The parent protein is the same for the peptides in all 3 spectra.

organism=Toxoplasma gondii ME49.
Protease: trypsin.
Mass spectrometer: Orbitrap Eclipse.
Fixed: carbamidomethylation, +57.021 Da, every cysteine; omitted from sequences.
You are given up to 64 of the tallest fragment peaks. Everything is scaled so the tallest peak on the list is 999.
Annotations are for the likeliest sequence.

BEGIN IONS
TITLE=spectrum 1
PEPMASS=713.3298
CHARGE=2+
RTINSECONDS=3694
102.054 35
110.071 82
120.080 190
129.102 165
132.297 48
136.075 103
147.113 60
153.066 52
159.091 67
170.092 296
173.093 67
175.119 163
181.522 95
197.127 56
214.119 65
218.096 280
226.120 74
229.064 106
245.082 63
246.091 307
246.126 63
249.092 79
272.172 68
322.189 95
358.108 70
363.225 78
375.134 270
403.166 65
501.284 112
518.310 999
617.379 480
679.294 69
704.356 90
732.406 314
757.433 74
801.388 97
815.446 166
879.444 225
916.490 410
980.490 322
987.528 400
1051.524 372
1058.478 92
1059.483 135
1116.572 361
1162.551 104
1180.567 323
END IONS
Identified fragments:
- y1+ +R, 175.119
- y2+ +F, 322.189
- y4+ +PV, 518.310
- y5+ +V, 617.379
- y6+ +D, 732.406
- y7+ +M[Oxidation], 879.444
- y8+ +T, 980.490
- y9+ +A, 1051.524
- y10+ +E, 1180.567
- b2+ +NM, 246.091
- b3+ +E, 375.134
- y4-NH3+, 501.284
- y7-CH4SO+, 815.446
- y8-CH4SO+, 916.490
- y9-CH4SO+, 987.528
- y10-CH4SO+, 1116.572
- y10-H2O+, 1162.551
- b2-NH3+, 229.064
- b3-NH3+, 358.108
- a2+, 218.096
- int AT, 173.093
- int VP, 197.127
- int TM[Oxidation], 249.092
- immonium E, 102.054
- immonium F, 120.080
Best candidate: NMEATM[Oxidation]DVPVFR
ID confidence: very high, 99%
Other contenders: none close

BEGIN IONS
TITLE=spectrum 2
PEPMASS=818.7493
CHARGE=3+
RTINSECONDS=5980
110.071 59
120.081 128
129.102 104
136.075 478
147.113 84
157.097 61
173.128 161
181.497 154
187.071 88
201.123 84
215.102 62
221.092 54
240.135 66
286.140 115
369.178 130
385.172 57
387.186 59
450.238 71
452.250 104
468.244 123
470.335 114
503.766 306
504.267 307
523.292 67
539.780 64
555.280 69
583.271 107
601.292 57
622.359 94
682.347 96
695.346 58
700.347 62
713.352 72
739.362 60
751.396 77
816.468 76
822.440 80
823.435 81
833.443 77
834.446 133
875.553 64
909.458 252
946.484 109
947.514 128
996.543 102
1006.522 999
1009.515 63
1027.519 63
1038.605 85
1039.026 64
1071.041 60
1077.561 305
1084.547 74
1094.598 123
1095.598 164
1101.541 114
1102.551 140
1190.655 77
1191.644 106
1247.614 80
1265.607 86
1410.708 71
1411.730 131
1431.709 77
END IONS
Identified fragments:
- y1+ +K, 147.113
- y4+ +SAF, 452.250
- y5+ +A, 523.292
- y6+ +V, 622.359
- y7+ +E, 751.396
- y8+ +A, 822.440
- y9+ +S, 909.458
- y10+ +P, 1006.522
- y10++, 503.766
- y11+ +A, 1077.561
- y12+ +L, 1190.655
- y14+ +GY, 1410.708
- b2+ +EG, 187.071
- b3+ +V, 286.140
- b4+ +T, 387.186
- b6+ +VD, 601.292
- b7+ +V, 700.347
- b12+, 1101.541
- y1-H2O+, 129.102
- b4-H2O+, 369.178
- b5-H2O+, 468.244
- b6-H2O+, 583.271
- b7-H2O+, 682.347
- b8-H2O+, 739.362
- int GV, 157.097
- int VT-CO, 173.128
- int VT, 201.123
- int VD, 215.102
- int GY, 221.092
- int PSAE, 385.172
- int PSAEVA, 555.280
- immonium F, 120.081
- immonium Y, 136.075
- y10++ iso1, 504.267
- b12+ iso1, 1102.551
Best candidate: EGVTVDVGSTVGYLAPSAEVASAFK
ID confidence: very high, 99%
Other contenders: none close

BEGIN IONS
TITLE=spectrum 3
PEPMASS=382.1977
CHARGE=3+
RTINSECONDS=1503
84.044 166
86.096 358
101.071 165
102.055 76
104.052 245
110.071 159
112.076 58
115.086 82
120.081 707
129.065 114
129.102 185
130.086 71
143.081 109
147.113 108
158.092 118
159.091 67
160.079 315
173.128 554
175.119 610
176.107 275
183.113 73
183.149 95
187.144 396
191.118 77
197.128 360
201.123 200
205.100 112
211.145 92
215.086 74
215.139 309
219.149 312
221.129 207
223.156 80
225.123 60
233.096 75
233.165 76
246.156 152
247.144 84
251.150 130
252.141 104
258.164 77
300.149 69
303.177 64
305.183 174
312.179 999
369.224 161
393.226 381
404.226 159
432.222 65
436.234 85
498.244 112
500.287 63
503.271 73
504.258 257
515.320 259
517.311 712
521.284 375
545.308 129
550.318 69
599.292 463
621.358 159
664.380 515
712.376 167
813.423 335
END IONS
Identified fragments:
- y1+ +R, 175.119
- y2+ +H, 312.179
- y4+ +AD, 498.244
- y5+ +T, 599.292
- y5++, 300.149
- y6+ +I, 712.376
- y7+ +T, 813.423
- b2+ +MT, 233.096
- y1-NH3+, 158.092
- b2-H2O+, 215.086
- a2+, 205.100
- immonium L/I, 86.096
- immonium M, 104.052
- immonium H, 110.071
Best candidate: MTVTITADHR
ID confidence: very high, 99%
Other contenders: none close

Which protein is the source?
Dihydrolipoamide acetyltransferase component of pyruvate dehydrogenase complex (PDHE2, S8GMY7).

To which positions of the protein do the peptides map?
EGVTVDVGSTVGYLAPSAEVASAFK (301-325), NMEATMDVPVFR (693-704), MTVTITADHR (893-902).

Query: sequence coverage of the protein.
They cover 47 of 929 residues (5%).